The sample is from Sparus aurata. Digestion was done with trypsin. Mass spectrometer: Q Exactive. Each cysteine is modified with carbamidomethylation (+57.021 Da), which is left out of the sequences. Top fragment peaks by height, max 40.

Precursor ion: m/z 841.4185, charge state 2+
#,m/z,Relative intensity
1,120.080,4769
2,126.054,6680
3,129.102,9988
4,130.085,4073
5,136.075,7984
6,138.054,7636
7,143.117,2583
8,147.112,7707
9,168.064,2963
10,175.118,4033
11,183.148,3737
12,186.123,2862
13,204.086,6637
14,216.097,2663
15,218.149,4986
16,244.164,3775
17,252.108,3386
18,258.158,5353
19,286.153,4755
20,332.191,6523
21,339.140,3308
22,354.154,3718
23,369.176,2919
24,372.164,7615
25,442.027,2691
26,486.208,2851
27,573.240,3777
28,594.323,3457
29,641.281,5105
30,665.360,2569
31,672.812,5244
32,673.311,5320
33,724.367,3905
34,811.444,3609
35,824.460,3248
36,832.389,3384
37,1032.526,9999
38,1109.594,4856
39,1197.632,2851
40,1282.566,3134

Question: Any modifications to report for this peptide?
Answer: No, nothing to report.

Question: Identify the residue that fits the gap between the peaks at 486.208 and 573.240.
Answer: Here the gap is 87.032, a match for serine (S) with its residue mass of 87.032.

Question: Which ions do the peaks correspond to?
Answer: 147.11 y1 +K, 218.15 y2 +A, 332.19 y3 +N, 594.32 y5 +YV, 665.36 y6 +A, 1109.59 y10, 724.37 y13++ +HNS, 372.16 b3 +AYH, 486.21 b4 +N, 573.24 b5 +S, 129.10 y1-H2O, 130.09 y1-NH3, 354.15 b3-H2O, 339.14 internal HNS, 136.08 Y immonium

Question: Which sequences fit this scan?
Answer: AYHNSPAYLAYVNAK
Posterior probability: 0.99

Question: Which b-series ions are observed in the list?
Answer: b3, b4 and b5.

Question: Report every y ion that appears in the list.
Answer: y1, y2, y3, y5, y6, y10 and y13.

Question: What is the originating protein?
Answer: SWI/SNF-related matrix-associated actin-dependent regulator of chromatin subfamily E member 1 (SMARCE1, A0A671UNQ3), residues 116 to 130.